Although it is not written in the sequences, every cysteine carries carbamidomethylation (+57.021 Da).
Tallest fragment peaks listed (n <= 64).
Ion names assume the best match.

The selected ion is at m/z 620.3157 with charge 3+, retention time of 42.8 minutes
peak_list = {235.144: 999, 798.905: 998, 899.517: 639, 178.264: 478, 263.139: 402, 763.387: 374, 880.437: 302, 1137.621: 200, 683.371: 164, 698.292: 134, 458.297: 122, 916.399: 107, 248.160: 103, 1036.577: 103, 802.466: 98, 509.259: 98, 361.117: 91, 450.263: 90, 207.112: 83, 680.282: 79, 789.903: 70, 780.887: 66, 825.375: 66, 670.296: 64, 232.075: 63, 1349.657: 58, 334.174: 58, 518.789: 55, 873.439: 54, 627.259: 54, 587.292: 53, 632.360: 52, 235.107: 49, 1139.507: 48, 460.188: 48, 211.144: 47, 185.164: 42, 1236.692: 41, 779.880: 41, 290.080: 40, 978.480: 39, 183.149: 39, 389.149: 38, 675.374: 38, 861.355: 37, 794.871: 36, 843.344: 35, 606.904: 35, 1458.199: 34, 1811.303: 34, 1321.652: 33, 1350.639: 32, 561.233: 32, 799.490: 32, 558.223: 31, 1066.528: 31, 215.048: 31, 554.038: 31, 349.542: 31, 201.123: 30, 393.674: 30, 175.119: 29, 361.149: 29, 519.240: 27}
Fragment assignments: 248.160 y2+ | 458.297 y4+ | 632.360 y6+ | 802.466 y8+ | 899.517 y9+ | 450.263 y9++ | 1036.577 y10+ | 518.789 y10++ | 1137.621 y11+ | 1236.692 y12+ | 683.371 y13++ | 763.387 y14++ | 509.259 y14+++ | 798.905 y15++ | 880.437 y16++ | 587.292 y16+++ | 263.139 b2+ | 334.174 b3+ | 789.903 y15-H2O++ | 235.144 a2+ | 183.149 internal-PL-CO | 201.123 internal-VT | 207.112 internal-YA-CO | 211.144 internal-PL | 232.075 internal-AC | 235.107 internal-YA | 290.080 internal-CE | 361.117 internal-ACE | 389.149 internal-CEV | 460.188 internal-ACEV
Potential peptides:
1. VYACEVTHPGLSSPLTK (confidence 99%)
PTMs: only the fixed ones; Elemental formula: C82H131N21O26S; Monoisotopic mass: 1857.9295 Da; Precursor mass error: -2.3 ppm; Cleavages seen: 12 of 16; Protein: Immunoglobulin kappa constant (IGKC, A0A096NBJ2); Stretches of unproven order: G10-L11, P14-L15, T16-K17

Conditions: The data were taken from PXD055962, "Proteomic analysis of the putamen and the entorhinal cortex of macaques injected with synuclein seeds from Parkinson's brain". Conditions of this sample: organism: Papio (baboon). For digestion, trypsin was used. Instrument used: Orbitrap Fusion Lumos. Fragmentation used: HCD.